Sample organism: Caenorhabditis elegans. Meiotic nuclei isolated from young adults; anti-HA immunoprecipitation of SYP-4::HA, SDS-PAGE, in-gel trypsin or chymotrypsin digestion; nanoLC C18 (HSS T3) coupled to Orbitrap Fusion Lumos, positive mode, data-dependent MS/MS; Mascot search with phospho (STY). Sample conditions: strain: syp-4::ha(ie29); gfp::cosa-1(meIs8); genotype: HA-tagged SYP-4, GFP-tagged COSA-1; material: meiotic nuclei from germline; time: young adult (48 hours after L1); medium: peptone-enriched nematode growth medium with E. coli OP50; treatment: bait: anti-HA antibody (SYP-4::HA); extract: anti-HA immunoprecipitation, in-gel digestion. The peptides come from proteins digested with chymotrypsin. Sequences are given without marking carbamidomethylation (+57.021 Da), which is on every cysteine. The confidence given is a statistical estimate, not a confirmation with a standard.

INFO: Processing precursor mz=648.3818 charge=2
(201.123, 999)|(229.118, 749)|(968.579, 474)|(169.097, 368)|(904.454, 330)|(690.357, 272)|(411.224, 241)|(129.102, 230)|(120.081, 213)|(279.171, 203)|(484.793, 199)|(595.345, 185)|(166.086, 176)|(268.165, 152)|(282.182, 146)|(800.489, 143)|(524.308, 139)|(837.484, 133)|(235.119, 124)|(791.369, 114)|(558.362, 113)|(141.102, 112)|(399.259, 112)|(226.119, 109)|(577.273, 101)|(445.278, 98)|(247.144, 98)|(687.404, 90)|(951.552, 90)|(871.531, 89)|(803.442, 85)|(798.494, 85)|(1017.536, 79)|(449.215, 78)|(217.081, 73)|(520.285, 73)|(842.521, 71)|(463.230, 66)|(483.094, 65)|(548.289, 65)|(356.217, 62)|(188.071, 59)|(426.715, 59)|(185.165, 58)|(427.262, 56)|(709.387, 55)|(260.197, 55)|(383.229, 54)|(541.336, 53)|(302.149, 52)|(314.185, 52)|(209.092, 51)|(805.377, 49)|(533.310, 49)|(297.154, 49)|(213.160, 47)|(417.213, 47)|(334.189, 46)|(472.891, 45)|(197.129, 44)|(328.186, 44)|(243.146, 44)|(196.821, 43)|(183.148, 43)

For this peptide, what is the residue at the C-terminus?
That is leucine or isoleucine (L/I).

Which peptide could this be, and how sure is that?
DIVPALELANKL (almost certain)

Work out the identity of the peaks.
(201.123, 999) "a2"|(229.118, 749) "b2"|(968.579, 474) "y9"|(169.097, 368) "?"|(904.454, 330) "?"|(690.357, 272) "?"|(411.224, 241) "internal-PALE"|(129.102, 230) "?"|(120.081, 213) "?"|(279.171, 203) "?"|(484.793, 199) "y9^2"|(595.345, 185) "internal-PALELA"|(166.086, 176) "?"|(268.165, 152) "internal-VPA"|(282.182, 146) "internal-PAL"|(800.489, 143) "y7"|(524.308, 139) "internal-PALEL"|(837.484, 133) "?"|(235.119, 124) "?"|(791.369, 114) "?"|(558.362, 113) "y5"|(141.102, 112) "?"|(399.259, 112) "?"|(226.119, 109) "?"|(577.273, 101) "?"|(445.278, 98) "y4"|(247.144, 98) "?"|(687.404, 90) "y6"|(951.552, 90) "y9-NH3"|(871.531, 89) "y8"|(803.442, 85) "?"|(798.494, 85) "?"|(1017.536, 79) "?"|(449.215, 78) "?"|(217.081, 73) "?"|(520.285, 73) "?"|(842.521, 71) "?"|(463.230, 66) "?"|(483.094, 65) "?"|(548.289, 65) "?"|(356.217, 62) "internal-LEL"|(188.071, 59) "?"|(426.715, 59) "?"|(185.165, 58) "?"|(427.262, 56) "y8-H2O^2"|(709.387, 55) "?"|(260.197, 55) "y2"|(383.229, 54) "?"|(541.336, 53) "y5-NH3"|(302.149, 52) "?"|(314.185, 52) "internal-ANK"|(209.092, 51) "?"|(805.377, 49) "?"|(533.310, 49) "?"|(297.154, 49) "?"|(213.160, 47) "?"|(417.213, 47) "?"|(334.189, 46) "?"|(472.891, 45) "?"|(197.129, 44) "?"|(328.186, 44) "b3"|(243.146, 44) "?"|(196.821, 43) "?"|(183.148, 43) "?"

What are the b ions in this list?
b2 and b3.